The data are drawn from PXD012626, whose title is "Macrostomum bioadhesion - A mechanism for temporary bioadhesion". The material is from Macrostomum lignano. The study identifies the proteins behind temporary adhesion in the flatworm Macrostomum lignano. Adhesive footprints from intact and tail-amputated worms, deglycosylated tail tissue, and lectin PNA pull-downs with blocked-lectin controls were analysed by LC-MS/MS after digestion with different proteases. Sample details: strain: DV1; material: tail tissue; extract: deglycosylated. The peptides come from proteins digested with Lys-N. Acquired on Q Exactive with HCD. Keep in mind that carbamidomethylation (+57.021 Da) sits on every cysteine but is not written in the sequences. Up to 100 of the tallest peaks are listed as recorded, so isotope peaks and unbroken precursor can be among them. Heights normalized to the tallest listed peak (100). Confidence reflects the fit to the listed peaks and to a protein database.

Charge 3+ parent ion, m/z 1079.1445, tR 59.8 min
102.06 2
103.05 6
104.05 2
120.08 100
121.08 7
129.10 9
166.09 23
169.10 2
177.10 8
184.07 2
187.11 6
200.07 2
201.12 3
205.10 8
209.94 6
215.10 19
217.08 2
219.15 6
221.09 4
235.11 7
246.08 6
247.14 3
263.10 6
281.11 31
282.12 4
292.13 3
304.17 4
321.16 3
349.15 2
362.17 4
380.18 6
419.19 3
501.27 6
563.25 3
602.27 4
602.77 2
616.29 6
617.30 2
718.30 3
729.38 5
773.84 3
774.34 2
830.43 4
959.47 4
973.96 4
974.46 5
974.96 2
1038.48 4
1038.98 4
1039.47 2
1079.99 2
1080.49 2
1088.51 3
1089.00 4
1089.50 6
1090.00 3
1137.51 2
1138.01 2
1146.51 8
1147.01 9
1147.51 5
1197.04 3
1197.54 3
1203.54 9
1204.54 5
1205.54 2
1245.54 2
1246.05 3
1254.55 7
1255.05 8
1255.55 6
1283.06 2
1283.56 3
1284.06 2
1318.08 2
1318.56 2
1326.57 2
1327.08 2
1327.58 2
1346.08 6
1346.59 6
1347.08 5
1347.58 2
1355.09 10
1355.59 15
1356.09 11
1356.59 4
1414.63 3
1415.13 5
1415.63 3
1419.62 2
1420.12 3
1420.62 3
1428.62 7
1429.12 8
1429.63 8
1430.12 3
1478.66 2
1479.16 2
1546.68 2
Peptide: KSLGDDLTEEDIDDMIRETDTDGSGFVDF
Conf.: secure, 99%
Formula: C135H207N33O57S | Error: +2.5 ppm | Backbone bonds with an ion: 20 of 28 | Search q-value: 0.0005 | Termini: one end was not made by the enzyme
Assignments:
y1	166.09
y2	281.11
y3	380.18
b5	501.27
b6	616.29
b7	729.38
b8	830.43
b9	959.47
b10	1088.51
b11	1203.54
b11(2+)	602.27
b14	1546.68
b14(2+)	773.84
b17(2+)	973.96
b18(2+)	1038.48
b19(2+)	1089.00
b20(2+)	1146.51
b21(2+)	1197.04
b22(2+)	1254.55
b23(2+)	1283.06
b24(2+)	1326.57
b25(2+)	1355.09
b26(2+)	1428.62
y2-H2O	263.10
y3-H2O	362.17
b13-NH3	1414.63
b20-H2O(2+)	1137.51
b22-H2O(2+)	1245.54
b25-H2O(2+)	1346.08
b26-H2O(2+)	1419.62
GF-CO internal	177.10
VD-CO internal	187.11
SL internal	201.12
GF internal	205.10
VD internal	215.10
TD internal	217.08
FV-CO internal	219.15
FV internal	247.14
SGF internal	292.13
GFV internal	304.17
GSGF internal	349.15
GFVD internal	419.19
Imm-E	102.06
Imm-M	104.05
Imm-F	120.08
Imm-F 13C	121.08
y2 13C	282.12
b11(2+) 13C	602.77
b6 13C	617.30
b14(2+) 13C	774.34
b17(2+) 13C	974.46
b17(2+) 13C2	974.96
b18(2+) 13C	1038.98
b18(2+) 13C2	1039.47
b19(2+) 13C	1089.50
b19(2+) 13C2	1090.00
b20-H2O(2+) 13C	1138.01
b20(2+) 13C	1147.01
b20(2+) 13C2	1147.51
b21(2+) 13C	1197.54
b11 13C	1204.54
b11 13C2	1205.54
b22-H2O(2+) 13C	1246.05
b22(2+) 13C	1255.05
b22(2+) 13C2	1255.55
b23(2+) 13C	1283.56
b23(2+) 13C2	1284.06
b24(2+) 13C	1327.08
b24(2+) 13C2	1327.58
b25-H2O(2+) 13C	1346.59
b25-H2O(2+) 13C2	1347.08
b25-H2O(2+) 13C3	1347.58
b25(2+) 13C	1355.59
b25(2+) 13C2	1356.09
b25(2+) 13C3	1356.59
b13-NH3 13C	1415.63
b26-H2O(2+) 13C	1420.12
b26-H2O(2+) 13C2	1420.62
b26(2+) 13C	1429.12
b26(2+) 13C2	1429.63
b26(2+) 13C3	1430.12